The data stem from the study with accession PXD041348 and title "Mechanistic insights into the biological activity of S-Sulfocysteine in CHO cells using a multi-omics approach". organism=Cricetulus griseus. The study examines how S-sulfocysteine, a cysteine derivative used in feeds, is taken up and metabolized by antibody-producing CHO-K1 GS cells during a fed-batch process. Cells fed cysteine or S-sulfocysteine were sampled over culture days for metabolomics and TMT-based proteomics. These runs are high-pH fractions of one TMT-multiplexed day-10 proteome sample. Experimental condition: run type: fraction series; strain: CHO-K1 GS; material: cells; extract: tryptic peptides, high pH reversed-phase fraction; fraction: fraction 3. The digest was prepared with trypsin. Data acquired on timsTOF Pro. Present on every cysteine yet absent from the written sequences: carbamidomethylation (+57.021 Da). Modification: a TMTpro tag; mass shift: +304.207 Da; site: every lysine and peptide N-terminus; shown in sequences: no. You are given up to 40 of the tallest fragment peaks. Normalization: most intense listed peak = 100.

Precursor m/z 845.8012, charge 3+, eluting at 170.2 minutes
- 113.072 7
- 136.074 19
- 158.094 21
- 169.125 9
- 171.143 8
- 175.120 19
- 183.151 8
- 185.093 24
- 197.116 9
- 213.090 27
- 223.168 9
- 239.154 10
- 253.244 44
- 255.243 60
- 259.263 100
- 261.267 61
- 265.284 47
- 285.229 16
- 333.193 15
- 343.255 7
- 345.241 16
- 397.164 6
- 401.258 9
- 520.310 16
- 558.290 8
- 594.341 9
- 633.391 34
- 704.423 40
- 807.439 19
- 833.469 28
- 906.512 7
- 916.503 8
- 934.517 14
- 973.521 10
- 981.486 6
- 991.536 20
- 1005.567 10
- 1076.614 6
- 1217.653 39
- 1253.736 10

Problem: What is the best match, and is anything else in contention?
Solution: TNIAETGITIPDVVFVIDTGR
Confidence: 99%

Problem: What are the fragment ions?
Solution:
ion	m/z
y1	175.120
y3	333.193
y7	807.439
y8	906.512
y9	1005.567
y11	1217.653
y17^2	916.503
b2	520.310
b3	633.391
b4	704.423
b5	833.469
b6	934.517
b7	991.536
y1-NH3	158.094
b7-H2O	973.521
internal PDVVF	558.290